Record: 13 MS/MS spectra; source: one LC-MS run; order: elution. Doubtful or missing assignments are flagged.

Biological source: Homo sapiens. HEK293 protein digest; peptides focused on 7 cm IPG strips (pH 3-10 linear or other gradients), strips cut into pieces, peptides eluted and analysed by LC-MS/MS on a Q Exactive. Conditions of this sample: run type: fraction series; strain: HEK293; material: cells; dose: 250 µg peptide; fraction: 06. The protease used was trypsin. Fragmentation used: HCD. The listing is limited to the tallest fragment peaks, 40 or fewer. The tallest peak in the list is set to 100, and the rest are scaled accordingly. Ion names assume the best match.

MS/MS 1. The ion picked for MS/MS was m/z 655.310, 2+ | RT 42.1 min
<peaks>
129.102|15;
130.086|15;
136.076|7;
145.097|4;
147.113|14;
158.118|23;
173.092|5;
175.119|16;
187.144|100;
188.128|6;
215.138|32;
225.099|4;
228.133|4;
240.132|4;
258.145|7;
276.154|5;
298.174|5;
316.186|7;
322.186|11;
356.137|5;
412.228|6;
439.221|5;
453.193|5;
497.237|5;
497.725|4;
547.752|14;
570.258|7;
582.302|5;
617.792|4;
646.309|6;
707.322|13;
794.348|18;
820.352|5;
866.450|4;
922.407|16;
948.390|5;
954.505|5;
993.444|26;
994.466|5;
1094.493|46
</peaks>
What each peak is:
ion	m/z
y1-H2O	129.102
y1-NH3	130.086
immonium Y	136.076
TA-CO internal	145.097
y1	147.113
TA internal	173.092
a2	187.144
b2	215.138
SH internal	225.099
y2-H2O	258.145
y2	276.154
b3-H2O	298.174
b3	316.186
SHM internal	356.137
y3	439.221
y7-NH3²⁺	453.193
y9²⁺	547.752
y4	570.258
y5	707.322
y6	794.348
y7	922.407
y8	993.444
y9	1094.493
Proposed sequence: TLTAQSHMYEK isolated at M+1 (90%)
Residues the ladder does not order: T1-L2

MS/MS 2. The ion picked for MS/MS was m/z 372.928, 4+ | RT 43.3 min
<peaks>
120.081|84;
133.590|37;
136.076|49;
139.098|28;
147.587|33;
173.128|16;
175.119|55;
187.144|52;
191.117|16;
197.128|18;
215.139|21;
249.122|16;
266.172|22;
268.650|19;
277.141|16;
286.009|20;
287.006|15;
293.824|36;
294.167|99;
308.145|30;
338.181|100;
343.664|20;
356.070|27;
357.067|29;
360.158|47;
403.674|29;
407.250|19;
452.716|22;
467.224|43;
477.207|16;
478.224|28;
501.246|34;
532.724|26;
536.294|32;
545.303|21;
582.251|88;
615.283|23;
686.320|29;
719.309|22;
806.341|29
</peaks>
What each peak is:
ion	m/z
immonium F	120.081
immonium Y	136.076
b2²⁺	147.587
y1	175.119
a2	266.172
b4²⁺	268.650
b2-NH3	277.141
b2	294.167
y2	338.181
y5²⁺	360.158
y6²⁺	403.674
b3	407.250
y3	467.224
y7²⁺	477.207
y8-H2O²⁺	532.724
b4	536.294
y4	582.251
y5	719.309
y6	806.341
Proposed sequence: RHLEFSHDQ[Deamidated]YR (99%)
Residues the ladder does not order: R1-H2

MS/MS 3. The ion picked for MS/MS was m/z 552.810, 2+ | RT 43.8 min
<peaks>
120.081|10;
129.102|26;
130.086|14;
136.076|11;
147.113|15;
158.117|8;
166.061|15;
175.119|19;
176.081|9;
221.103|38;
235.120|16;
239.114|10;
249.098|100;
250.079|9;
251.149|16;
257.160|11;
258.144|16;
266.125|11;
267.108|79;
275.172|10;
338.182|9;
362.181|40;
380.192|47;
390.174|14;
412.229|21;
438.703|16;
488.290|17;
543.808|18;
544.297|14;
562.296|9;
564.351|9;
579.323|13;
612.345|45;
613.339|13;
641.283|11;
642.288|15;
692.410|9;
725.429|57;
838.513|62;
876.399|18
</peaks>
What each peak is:
ion	m/z
y1-H2O	129.102
y1-NH3	130.086
y1	147.113
a2	239.114
b2-H2O	249.098
HL internal	251.149
y2-H2O	257.160
y2-NH3	258.144
HQ internal	266.125
b2	267.108
y2	275.172
SLH internal	338.182
b3-H2O	362.181
b3	380.192
y3	412.229
y8²⁺	488.290
p-H2O²⁺	543.808
p-NH3²⁺	544.297
b5-H2O	562.296
y5	612.345
y6	725.429
y7	838.513
Proposed sequence: EHLISLHQK (99%)
Residues the ladder does not order: S5-L6

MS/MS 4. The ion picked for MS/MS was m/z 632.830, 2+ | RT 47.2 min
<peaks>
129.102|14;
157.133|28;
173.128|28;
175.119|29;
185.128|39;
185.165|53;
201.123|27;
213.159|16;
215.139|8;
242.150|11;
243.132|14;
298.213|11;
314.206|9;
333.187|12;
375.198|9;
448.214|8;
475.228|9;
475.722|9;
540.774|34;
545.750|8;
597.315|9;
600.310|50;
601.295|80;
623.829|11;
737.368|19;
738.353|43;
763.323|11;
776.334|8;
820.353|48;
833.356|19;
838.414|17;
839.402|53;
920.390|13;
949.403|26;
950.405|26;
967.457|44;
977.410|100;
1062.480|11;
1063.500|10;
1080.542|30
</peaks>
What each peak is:
ion	m/z
a2	157.133
y1	175.119
b2	185.128
LQ internal	242.150
b3	298.213
y3	375.198
y8-H2O²⁺	475.228
y8-NH3²⁺	475.722
y9²⁺	540.774
y10²⁺	597.315
y5	601.295
p-H2O²⁺	623.829
y6	738.353
y7	839.402
y8	967.457
y9	1080.542
Proposed sequence: ALLQTHPEAQ[Deamidated]R (85%); or anything else (15%)
Residues the ladder does not order: P7-E8, A9-Q10

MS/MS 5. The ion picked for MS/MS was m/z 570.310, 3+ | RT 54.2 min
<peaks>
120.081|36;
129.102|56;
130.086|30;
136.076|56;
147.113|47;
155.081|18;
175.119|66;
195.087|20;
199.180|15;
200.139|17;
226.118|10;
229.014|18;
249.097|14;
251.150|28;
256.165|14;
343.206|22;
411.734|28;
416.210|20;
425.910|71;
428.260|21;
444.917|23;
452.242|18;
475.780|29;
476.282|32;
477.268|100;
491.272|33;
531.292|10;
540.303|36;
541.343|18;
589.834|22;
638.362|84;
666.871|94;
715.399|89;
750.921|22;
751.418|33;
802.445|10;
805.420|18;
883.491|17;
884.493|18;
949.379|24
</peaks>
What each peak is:
ion	m/z
y1	175.119
APG internal	226.118
y3	343.206
y7²⁺	411.734
y8²⁺	475.780
y8²⁺ iso1	476.282
y13³⁺	477.268
y9-H2O²⁺	531.292
y9²⁺	540.303
y10²⁺	589.834
y11²⁺	638.362
y12²⁺	666.871
y13²⁺	715.399
y14²⁺	750.921
y14²⁺ iso1	751.418
Proposed sequence: [Gln->pyro-Glu]-QPAPGPVEKPPREPAR (90%)
Residues the ladder does not order: Q1-P2, P10-E13, P14-A15

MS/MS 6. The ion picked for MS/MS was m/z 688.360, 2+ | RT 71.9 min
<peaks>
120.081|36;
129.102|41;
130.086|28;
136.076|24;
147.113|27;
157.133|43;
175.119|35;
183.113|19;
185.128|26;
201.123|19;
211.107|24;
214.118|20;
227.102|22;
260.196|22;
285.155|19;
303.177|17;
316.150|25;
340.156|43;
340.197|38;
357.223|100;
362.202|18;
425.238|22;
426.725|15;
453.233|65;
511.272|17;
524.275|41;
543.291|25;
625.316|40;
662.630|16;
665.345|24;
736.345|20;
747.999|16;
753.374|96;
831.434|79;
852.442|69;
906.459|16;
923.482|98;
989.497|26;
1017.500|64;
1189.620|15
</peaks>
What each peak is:
ion	m/z
IA-CO internal	157.133
y1	175.119
a2	183.113
IA internal	185.128
b2	211.107
y2	303.177
a4	425.238
y7²⁺	426.725
b4	453.233
y4	511.272
b5	524.275
y5	625.316
y6-NH3	736.345
y6	753.374
y7	852.442
y8-NH3	906.459
y8	923.482
Proposed sequence: [Gln->pyro-Glu]-QVEIAVQNAHQR (90%)
Residues the ladder does not order: Q1-V2, E3-I4, A9-H10

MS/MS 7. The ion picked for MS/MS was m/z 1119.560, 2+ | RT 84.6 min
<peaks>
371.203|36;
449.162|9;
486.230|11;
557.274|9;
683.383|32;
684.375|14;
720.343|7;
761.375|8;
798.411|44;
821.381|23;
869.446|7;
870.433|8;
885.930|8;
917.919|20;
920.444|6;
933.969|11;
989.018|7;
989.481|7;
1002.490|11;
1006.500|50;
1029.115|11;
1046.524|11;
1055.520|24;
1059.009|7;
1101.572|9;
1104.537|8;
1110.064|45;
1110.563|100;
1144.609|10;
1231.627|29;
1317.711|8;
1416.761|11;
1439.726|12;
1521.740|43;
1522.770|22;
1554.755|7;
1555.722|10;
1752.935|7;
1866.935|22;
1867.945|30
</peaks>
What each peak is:
ion	m/z
y3	371.203
y4	486.230
y5	557.274
b6	683.383
b7	798.411
y7	821.381
b8	869.446
y8	920.444
b17²⁺	933.969
b9-NH3	989.481
b18²⁺	1002.490
b9	1006.500
p-H2O²⁺	1110.064
p-NH3²⁺	1110.563
y11	1231.627
b13	1416.761
y13	1439.726
y14	1554.755
b17	1866.935
b17 iso1	1867.945
Proposed sequence: RGLLQDDAHPTLVTYADHSK isolated at M+1 (90%)
Residues the ladder does not order: R1-D6, P10-L12, T14-Y15, S19-K20

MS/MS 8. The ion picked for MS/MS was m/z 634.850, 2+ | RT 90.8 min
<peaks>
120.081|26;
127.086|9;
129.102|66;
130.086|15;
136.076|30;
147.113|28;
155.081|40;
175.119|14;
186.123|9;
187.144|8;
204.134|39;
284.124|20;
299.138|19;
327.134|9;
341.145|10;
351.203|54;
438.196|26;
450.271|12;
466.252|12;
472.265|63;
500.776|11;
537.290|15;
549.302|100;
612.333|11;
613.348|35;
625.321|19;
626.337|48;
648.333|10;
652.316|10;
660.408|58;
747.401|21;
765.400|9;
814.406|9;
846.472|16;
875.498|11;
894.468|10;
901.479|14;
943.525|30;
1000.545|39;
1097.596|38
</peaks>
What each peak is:
ion	m/z
immonium F	120.081
PG-CO internal	127.086
y1-H2O	129.102
y1-NH3	130.086
y1	147.113
PG internal	155.081
y2-H2O	186.123
y2	204.134
PGE internal	284.124
GPGE internal	341.145
y3	351.203
PGPGE internal	438.196
y4	450.271
y9²⁺	472.265
y10²⁺	500.776
y11²⁺	549.302
p-NH3²⁺	626.337
y6	660.408
y8	846.472
b9-NH3	901.479
y9	943.525
y10	1000.545
y11	1097.596
Proposed sequence: [Carbamyl]-KPGPGEPLVFGK (99%)
Residues the ladder does not order: G5-E6, P7-L8

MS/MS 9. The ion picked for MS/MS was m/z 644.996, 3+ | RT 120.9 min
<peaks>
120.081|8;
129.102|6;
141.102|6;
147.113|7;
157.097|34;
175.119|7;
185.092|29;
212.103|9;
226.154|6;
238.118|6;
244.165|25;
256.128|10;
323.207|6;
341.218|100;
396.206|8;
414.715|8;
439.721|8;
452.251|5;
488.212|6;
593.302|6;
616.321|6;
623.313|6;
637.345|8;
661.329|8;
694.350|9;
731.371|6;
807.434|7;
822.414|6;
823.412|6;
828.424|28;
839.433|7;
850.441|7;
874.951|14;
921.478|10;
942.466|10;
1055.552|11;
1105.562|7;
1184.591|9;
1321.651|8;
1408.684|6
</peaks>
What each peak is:
ion	m/z
immonium F	120.081
y1-H2O	129.102
y1	147.113
a2	157.097
b2	185.092
NP internal	212.103
y2-H2O	226.154
b3-H2O	238.118
y2	244.165
b3	256.128
y3-H2O	323.207
y3	341.218
y7²⁺	414.715
b9²⁺	439.721
y4-NH3	452.251
PN[Deamidated]FQ internal	488.212
b12-NH3²⁺	593.302
y11²⁺	661.329
y6	731.371
y7	828.424
y15²⁺	839.433
y16²⁺	874.951
y8	942.466
y9	1055.552
b11	1105.562
y10	1184.591
y11	1321.651
Proposed sequence: SPAGSIVHELNPN[Deamidated]FQPPK (60%); or SPAGSIVHELNPNFQ[Deamidated]PPK (40%)
The peaks do not settle the modification site.

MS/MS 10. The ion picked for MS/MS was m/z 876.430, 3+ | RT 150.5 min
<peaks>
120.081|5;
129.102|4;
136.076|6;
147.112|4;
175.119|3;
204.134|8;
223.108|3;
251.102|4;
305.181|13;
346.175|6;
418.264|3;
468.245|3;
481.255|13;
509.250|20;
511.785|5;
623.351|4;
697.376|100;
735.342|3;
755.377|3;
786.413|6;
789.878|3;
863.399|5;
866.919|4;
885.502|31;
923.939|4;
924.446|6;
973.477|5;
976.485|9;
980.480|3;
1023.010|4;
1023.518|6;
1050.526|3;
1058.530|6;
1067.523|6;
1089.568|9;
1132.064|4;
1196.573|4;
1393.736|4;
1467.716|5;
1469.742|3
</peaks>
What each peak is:
ion	m/z
immonium F	120.081
immonium Y	136.076
y1	175.119
a2	223.108
b2	251.102
b3-H2O	346.175
y5	623.351
y6	786.413
y14-NH3²⁺	789.878
y15²⁺	866.919
y16²⁺	923.939
y16²⁺ iso1	924.446
y17²⁺	973.477
y18²⁺	1023.010
y18²⁺ iso1	1023.518
y19²⁺	1058.530
y9	1067.523
y20²⁺	1132.064
y10	1196.573
y13	1467.716
Proposed sequence: YSLFAVVNHQGTLESGHYTSFIR isolated at M+1 (90%)
Residues the ladder does not order: Y1-S2, H9-Q10, G11-L13, S15-H17, T19-I22

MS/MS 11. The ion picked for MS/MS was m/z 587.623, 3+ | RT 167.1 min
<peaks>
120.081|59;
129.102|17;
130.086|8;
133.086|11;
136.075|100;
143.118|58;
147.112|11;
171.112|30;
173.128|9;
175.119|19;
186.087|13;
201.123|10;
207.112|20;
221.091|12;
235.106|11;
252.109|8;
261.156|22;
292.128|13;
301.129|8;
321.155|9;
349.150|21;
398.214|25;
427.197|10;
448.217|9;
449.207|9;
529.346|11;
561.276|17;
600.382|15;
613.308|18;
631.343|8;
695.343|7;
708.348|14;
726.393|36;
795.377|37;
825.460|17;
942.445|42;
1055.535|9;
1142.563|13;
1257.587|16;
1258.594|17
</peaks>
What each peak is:
ion	m/z
immonium F	120.081
y1-H2O	129.102
y1-NH3	130.086
immonium Y	136.075
a2	143.118
y1	147.112
b2	171.112
SL-CO internal	173.128
SL internal	201.123
AY-CO internal	207.112
YG internal	221.091
AY internal	235.106
HN internal	252.109
y2	261.156
AYG internal	292.128
YH internal	301.129
y3	398.214
y4	561.276
y5	708.348
y6	795.377
y7	942.445
y8	1055.535
y9	1142.563
y10	1257.587
y10 iso1	1258.594
Proposed sequence: VAYGIDSLFSFYHNK (99%)
Residues the ladder does not order: V1-A2, Y3-I5

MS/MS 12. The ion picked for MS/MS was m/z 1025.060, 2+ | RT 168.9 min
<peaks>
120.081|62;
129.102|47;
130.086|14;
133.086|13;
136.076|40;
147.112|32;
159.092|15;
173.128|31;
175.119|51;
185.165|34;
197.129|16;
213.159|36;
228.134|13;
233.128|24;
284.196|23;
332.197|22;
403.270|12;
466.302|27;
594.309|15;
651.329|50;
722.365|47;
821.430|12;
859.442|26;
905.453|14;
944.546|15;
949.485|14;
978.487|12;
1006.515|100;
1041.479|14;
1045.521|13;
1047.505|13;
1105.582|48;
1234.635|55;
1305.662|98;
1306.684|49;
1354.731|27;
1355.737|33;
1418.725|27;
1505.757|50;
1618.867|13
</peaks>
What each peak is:
ion	m/z
immonium F	120.081
y1	175.119
a2	185.165
b2	213.159
QV internal	228.134
b3	284.196
LAF internal	332.197
y5	594.309
y6	651.329
y7	722.365
y8	821.430
b9	944.546
y9	949.485
y10	1006.515
y11	1105.582
y12	1234.635
y13	1305.662
y14	1418.725
y15	1505.757
y16	1618.867
Proposed sequence: VLAFLSLAEVGQVAGPGHQR (99%)
Residues the ladder does not order: V1-L2, P16-Q19

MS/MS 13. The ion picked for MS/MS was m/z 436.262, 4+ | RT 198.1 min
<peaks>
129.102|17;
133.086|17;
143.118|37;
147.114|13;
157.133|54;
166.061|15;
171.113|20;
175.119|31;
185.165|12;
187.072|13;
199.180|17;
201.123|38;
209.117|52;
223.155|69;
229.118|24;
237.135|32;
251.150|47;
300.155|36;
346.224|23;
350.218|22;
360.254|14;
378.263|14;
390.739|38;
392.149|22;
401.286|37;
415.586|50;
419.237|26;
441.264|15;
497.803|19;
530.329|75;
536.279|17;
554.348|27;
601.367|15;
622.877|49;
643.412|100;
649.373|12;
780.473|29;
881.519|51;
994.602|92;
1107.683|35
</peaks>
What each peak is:
ion	m/z
a2	143.118
b2	171.113
y1	175.119
AD internal	187.072
DL-CO internal	201.123
HI-CO internal	223.155
DL internal	229.118
VH internal	237.135
HI internal	251.150
ADL internal	300.155
LVH internal	350.218
y6²⁺	390.739
y3	401.286
y10³⁺	415.586
y7²⁺	441.264
y8²⁺	497.803
y4	530.329
y9²⁺	554.348
y10²⁺	622.877
y5	643.412
y6	780.473
y7	881.519
y8	994.602
y9	1107.683
Proposed sequence: VADLVHILTHLQ[Deamidated]LLR (99%)
Residues the ladder does not order: V1-A2, D3-V5